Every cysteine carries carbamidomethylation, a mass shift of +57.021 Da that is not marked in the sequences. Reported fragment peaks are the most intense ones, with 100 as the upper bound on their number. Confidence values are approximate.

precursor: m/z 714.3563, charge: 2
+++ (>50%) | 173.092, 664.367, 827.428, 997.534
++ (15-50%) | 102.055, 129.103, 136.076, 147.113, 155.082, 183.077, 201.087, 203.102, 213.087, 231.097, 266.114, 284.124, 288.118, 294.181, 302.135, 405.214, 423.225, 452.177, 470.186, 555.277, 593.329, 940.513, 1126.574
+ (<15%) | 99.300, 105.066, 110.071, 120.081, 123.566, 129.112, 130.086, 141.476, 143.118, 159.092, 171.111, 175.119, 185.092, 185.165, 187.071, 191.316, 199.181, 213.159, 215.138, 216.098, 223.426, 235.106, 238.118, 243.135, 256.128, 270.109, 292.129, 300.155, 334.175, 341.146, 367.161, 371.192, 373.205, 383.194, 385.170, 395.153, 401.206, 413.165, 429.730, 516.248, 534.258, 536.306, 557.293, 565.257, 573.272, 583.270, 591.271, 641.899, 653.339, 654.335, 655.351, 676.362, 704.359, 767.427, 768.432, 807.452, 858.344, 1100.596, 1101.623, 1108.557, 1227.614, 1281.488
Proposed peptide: EATEGLYAGIEFK
Conf.: confident
Other candidates: none in contention
Calculated mass: 1426.6980 Da; Share of listed intensity explained: 80%; Bonds covered: 11 of 12; Observed mass: 1426.698 Da
What each peak is:
102.055 → a1
120.081 → imm(F)
129.103 → y1-H2O
130.086 → y1-NH3
136.076 → imm(Y)
143.118 → GL-CO internal
147.113 → y1
171.111 → GL internal
173.092 → a2
183.077 → b2-H2O
187.071 → EG internal
201.087 → b2
203.102 → TE-CO internal
213.087 → TE-H2O internal
215.138 → IE-CO internal
231.097 → TE internal
235.106 → YA internal
243.135 → IE internal
270.109 → TEG-H2O internal
284.124 → b3-H2O
288.118 → TEG internal
292.129 → YAG internal
294.181 → y2
300.155 → EGL internal
302.135 → b3
334.175 → GLY internal
371.192 → AGIE internal
401.206 → TEGL internal
405.214 → y3-H2O
413.165 → b4-H2O
423.225 → y3
470.186 → b5-H2O
536.306 → y4
555.277 → y10-NH3²⁺
583.270 → b6-H2O
593.329 → y5
664.367 → y6
827.428 → y7
940.513 → y8
997.534 → y9
1108.557 → y10-H2O
1126.574 → y10
1227.614 → y11

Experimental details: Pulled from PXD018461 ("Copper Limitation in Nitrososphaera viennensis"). Taxon: Nitrososphaera viennensis EN76. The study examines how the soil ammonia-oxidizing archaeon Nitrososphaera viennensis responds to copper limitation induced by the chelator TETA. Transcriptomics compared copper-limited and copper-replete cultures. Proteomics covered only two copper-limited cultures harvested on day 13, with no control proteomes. The sample: strain: EN76; material: cells; treatment: copper limitation (TETA chelator); time: 13 days; extract: TRIzol protein extract. The digest was prepared with trypsin. The mass spectrometer used for acquisition was Q Exactive Plus. Note that fragments of known charge are reported as if singly charged.